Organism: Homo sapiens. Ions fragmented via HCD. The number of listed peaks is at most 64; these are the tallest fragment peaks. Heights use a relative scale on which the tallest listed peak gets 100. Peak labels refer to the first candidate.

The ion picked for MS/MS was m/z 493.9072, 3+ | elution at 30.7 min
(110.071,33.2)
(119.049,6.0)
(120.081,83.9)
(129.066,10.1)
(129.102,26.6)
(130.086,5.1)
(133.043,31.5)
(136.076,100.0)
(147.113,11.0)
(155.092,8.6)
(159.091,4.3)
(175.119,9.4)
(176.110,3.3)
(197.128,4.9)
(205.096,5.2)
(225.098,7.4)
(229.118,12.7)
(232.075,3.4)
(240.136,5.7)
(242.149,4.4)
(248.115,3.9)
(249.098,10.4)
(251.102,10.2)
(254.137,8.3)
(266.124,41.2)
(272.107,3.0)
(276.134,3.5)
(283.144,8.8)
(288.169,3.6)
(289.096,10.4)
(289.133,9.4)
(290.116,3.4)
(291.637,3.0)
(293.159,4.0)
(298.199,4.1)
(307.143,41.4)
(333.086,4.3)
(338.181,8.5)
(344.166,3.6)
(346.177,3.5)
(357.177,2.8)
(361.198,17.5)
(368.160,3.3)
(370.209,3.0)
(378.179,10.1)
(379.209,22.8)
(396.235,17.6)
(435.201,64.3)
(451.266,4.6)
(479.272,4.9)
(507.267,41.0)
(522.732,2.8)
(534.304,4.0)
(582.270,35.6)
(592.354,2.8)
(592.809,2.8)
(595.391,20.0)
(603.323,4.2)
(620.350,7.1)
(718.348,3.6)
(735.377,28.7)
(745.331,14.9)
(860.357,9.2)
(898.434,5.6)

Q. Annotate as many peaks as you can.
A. 147.113 y1, 307.143 y2, 378.179 y3, 435.201 y4, 582.270 y5, 291.637 y5(2+), 745.331 y6, 860.357 y7, 266.124 b2, 379.209 b3, 507.267 b4, 254.137 b4(2+), 620.350 b5, 735.377 b6, 898.434 b7, 129.102 y1-18, 130.086 y1-17, 289.133 y2-18, 290.116 y2-17, 248.115 b2-18, 249.098 b2-17, 361.198 b3-18, 603.323 b5-17, 718.348 b6-17, 479.272 a4, 592.354 a5, 129.066 int(GA), 205.096 int(FG), 229.118 int(LD), 232.075 int(AC[Carbamidomethyl]), 242.149 int(QL), 276.134 int(FGA), 289.096 int(GAC[Carbamidomethyl]), 357.177 int(QLD), 368.160 int(YFG), 370.209 int(QLQ), 110.071 Imm-H, 120.081 Imm-F, 133.043 Imm-C(cam), 136.076 Imm-Y

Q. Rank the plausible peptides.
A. HQLQLDYFGAC[Carbamidomethyl]K
Reliability: very high, 99%